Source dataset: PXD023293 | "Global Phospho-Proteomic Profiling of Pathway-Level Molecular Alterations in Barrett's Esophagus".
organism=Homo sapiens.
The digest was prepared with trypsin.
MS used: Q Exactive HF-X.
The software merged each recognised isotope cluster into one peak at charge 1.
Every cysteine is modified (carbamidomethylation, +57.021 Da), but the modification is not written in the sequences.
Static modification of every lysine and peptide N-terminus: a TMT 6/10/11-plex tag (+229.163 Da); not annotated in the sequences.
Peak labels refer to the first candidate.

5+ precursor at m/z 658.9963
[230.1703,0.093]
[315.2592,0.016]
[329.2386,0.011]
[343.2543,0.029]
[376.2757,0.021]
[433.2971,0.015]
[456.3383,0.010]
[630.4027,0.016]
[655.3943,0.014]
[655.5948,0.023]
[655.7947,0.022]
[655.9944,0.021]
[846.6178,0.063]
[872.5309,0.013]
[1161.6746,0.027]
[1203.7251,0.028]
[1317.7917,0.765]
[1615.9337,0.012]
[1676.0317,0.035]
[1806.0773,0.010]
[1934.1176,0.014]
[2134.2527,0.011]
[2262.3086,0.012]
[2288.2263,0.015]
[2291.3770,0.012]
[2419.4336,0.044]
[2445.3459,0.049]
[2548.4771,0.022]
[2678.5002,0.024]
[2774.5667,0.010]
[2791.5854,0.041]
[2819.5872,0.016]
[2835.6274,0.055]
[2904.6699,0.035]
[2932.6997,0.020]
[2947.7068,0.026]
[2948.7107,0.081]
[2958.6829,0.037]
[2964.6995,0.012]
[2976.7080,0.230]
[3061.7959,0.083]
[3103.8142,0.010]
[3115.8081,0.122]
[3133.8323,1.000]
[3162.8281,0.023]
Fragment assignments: [(376.2757, "y1 +K"), (846.6178, "y3 +KL"), (1676.0317, "y9"), (1934.1176, "y11 +EE"), (2291.3770, "y12 +K"), (2419.4336, "y13 +Q"), (2548.4771, "y14 +E"), (2835.6274, "y17 +SSI"), (2948.7107, "y18 +I"), (343.2543, "b1 +I"), (456.3383, "b2 +I"), (630.4027, "b4 +SS"), (872.5309, "b6 +IE"), (1615.9337, "b10"), (2445.3459, "b16"), (315.2592, "a1"), (655.3943, "prec-18^5+"), (655.5948, "prec-17^5+"), (230.1703, "cleaved tag"), (655.7947, "prec-17^5+ isotope"), (655.9944, "prec-17^5+ 2nd isotope")]
Suggested sequence: IISSIEQKEENKGGEDKLK
Confidence in the match: 99%
Intensity explained: 20% | Species: Homo sapiens | Precursor neutral mass: 3289.945 Da | Order not shown by the fragments: N11-D16, K17-L18